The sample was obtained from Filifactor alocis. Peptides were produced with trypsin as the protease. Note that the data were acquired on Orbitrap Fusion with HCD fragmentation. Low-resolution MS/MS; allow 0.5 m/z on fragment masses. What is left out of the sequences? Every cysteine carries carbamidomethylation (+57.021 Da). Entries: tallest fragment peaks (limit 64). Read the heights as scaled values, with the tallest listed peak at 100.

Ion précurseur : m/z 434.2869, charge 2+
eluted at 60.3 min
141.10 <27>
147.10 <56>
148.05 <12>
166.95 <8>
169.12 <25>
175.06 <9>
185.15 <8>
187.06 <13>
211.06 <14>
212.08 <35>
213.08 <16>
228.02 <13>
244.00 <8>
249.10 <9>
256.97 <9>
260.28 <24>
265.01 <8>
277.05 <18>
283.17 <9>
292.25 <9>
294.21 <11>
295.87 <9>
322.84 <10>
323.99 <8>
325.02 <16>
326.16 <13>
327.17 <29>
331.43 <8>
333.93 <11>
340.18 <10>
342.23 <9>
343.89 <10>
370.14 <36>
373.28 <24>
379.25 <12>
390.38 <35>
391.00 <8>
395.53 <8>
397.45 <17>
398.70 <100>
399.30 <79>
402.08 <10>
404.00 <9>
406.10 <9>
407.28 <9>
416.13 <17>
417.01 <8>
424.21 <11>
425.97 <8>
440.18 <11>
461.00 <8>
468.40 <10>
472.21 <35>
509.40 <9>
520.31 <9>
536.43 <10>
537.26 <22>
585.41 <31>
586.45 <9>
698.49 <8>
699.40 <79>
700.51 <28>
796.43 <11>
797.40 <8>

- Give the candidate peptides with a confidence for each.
  APNLVLLK
Assignment confidence: 99%

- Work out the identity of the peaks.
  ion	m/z
y1	147.10
y2	260.28
y3	373.28
y4	472.21
y5	585.41
y6	699.40
y7	796.43
y7++	398.70
b2	169.12
b3	283.17
b3-H2O	265.01
a2	141.10
y5 M+1	586.45
y6 M+1	700.51

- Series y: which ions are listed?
  y1, y2, y3, y4, y5, y6 and y7.

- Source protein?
  Methyltransferase small domain protein (HMPREF0389_00584, D6GSM6), residues 206 to 213.

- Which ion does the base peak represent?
  The m/z 398.70 peak is y7++, meaning the last 7 residues (PNLVLLK), charge 2+.

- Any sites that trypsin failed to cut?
  None.